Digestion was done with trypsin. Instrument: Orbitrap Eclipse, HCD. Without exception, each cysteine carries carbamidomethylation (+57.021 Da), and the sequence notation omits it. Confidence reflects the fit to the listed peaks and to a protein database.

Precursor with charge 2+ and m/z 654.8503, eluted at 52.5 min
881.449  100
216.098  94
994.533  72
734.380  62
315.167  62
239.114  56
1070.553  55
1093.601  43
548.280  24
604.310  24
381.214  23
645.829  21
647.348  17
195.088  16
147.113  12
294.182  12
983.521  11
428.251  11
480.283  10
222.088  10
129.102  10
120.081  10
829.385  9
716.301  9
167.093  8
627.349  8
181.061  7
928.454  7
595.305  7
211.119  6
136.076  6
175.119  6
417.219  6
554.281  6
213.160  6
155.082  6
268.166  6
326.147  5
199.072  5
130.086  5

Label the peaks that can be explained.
{"Imm-F": 120.081, "y1": 175.119, "b2-NH3": 199.072, "internal VL": 213.160, "b2": 216.098, "b3": 315.167, "b4": 428.251, "y5": 548.280, "y6": 647.348, "y7": 734.380, "y8": 881.449, "y9": 994.533, "y10": 1093.601}

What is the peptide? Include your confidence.
SQVLFSVSQSAR, 0.99
Probably co-isolated: THSDQFLVSFK [z=2] - y1 147.113, b2 239.114, y2 294.182, b3 326.147, y3 381.214, y4 480.283, b6 716.301, b7 829.385, b8 928.454, y8 983.521, y9 1070.553